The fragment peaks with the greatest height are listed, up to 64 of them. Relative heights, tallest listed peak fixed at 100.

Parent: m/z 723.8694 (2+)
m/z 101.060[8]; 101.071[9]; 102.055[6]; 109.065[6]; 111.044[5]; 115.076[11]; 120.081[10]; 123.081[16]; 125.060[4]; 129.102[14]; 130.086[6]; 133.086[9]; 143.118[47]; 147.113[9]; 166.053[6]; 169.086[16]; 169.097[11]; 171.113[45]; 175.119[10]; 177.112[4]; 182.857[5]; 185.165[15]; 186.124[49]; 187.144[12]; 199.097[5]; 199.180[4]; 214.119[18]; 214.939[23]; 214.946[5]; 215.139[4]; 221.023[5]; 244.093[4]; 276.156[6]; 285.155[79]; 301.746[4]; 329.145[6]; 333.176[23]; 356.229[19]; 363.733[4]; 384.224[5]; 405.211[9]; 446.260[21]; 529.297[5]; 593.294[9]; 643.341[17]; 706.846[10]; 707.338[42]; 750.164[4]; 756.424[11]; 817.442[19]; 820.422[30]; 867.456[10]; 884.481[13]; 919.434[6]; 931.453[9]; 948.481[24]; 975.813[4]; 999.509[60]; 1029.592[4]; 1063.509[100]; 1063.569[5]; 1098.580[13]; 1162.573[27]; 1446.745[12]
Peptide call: GLNVDQLNM(ox)LGEK
How sure: high, 99%
Calculated mass: 1445.7184 Da | Intensity explained: 72% | Bond coverage: 11 of 12 | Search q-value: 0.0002 | Protein: Signal transducer and activator of transcription 1-alpha/beta (STAT1, P42224) | Position in protein: 513-525 | Observed mass: 1445.724 Da | Order not fixed by the main ion series: G1-L2
Peaks accounted for: 1063.51 -> y9 | 285.16 -> b3 | 999.51 -> y9-CH4SO | 186.12 -> int. NV-CO | 143.12 -> a2 | 171.11 -> b2 | 707.34 -> y6 | 820.42 -> y7 | 1162.57 -> y10 | 948.48 -> y8 | 333.18 -> y3 | 446.26 -> y4 | 356.23 -> a4 | 214.12 -> int. NV | 643.34 -> y6-CH4SO | 129.10 -> y1-H2O | 884.48 -> y8-CH4SO | 1098.58 -> y10-CH4SO | 756.42 -> y7-CH4SO | 101.07 -> imm(Q) | 147.11 -> y1 | 593.29 -> y5 | 931.45 -> y8-NH3 | 329.15 -> int. NVD | 130.09 -> y1-NH3 | 102.06 -> imm(E) | 276.16 -> y2 | 529.30 -> y5-CH4SO | 384.22 -> b4 | 244.09 -> int. DQ

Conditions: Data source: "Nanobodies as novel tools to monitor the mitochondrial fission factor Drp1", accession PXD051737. Organism: Homo sapiens. Sample conditions: strain: U2OS; material: cell lysate pull-down (bound fraction); extract: nanotrap immunoprecipitation. Digestion: trypsin. Instrument | Q Exactive HF. Where isotope peaks gave a fragment's charge, it was converted to its singly charged m/z.